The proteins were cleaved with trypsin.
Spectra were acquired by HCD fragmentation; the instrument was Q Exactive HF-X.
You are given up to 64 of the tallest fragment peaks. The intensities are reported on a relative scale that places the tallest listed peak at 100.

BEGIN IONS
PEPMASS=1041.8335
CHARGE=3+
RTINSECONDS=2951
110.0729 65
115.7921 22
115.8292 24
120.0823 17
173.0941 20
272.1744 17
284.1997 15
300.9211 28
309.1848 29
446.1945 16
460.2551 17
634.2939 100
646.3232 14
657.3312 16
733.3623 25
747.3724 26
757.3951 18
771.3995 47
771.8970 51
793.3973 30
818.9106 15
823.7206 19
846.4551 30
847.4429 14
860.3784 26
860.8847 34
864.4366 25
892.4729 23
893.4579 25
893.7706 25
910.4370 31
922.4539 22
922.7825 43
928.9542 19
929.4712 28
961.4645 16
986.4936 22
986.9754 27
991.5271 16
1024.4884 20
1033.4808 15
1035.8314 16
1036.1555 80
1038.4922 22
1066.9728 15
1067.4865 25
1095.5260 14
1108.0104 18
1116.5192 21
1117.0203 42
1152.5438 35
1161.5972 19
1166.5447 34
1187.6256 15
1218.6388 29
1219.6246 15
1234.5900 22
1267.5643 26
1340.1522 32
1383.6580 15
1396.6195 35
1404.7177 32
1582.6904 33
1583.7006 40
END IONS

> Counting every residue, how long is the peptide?
It has 29 residues.

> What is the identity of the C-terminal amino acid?
Arginine, written R.

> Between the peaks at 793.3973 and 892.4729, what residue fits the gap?
The peaks are 99.0756 apart, matching valine (V) with residue mass 99.0684.

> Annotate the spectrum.
y2 +PR 272.1744; y4 +TS 460.2551; y6 +GE 646.3232; y7 +T 747.3724; y8 +Y 910.4370; y10 +GA 1038.4922; y11 +N 1152.5438; y12 +D 1267.5643; y12++ 634.2939; y13 +E 1396.6195; y14 +W 1582.6904; y15++ +H 860.3784; y19++ 1066.9728; y20++ +V 1116.5192; y22++ +HV 1234.5900; b2 +AT 173.0941; b5 +ADS 446.1945; b8 +PIH 793.3973; b9 +V 892.4729; b10 +V 991.5271; b14 1404.7177; b15++ +H 771.3995; b16++ +W 864.4366; b17++ +E 928.9542; y20-NH3++ 1108.0104; precursor-H2O+++ 1035.8314; precursor-NH3+++ 1036.1555; imm H 110.0729; b15++ 13C 771.8970; y15++ 13C 860.8847; y20++ 13C 1117.0203; y14 13C 1583.7006

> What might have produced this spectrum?
ATADSPIHVVAENVHWEDNGAYTGETSPR - 99%

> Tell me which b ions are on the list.
b2, b5, b8, b9, b10, b14, b15, b16 and b17.

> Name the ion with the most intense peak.
m/z: 634.2939 | Ion: y12++ | Description: the last 12 residues (DNGAYTGETSPR), charge 2+

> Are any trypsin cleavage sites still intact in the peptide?
None.

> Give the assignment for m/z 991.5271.
The peak at m/z 991.5271 comes from b10, that is, the first 10 residues (ATADSPIHVV), charge 1+.